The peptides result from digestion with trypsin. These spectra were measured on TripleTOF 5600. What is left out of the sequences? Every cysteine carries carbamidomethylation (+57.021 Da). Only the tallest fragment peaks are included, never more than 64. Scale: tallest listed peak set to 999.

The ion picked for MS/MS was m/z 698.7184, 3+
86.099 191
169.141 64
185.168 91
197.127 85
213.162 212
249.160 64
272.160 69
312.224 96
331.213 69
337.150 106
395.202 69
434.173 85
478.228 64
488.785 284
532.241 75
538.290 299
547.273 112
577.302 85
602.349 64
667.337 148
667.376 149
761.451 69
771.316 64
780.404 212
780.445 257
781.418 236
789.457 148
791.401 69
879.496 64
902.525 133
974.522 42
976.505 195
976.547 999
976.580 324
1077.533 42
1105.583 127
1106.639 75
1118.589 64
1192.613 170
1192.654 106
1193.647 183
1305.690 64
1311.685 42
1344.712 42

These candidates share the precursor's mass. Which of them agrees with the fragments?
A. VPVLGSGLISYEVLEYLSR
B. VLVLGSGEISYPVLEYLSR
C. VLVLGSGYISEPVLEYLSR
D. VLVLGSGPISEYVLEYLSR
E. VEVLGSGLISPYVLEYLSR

Best fit: C

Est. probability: 99%
Marked peaks: {"L/I immonium": 86.099, "a2": 185.168, "int. PV": 197.127, "b2": 213.162, "b3": 312.224, "y8++": 488.785, "y4": 538.290, "y5": 667.337, "a8": 761.451, "b8": 789.457, "y7": 879.496, "b9": 902.525, "y8": 976.547, "y9": 1105.583, "b11": 1118.589, "y10": 1192.613, "y11": 1305.690}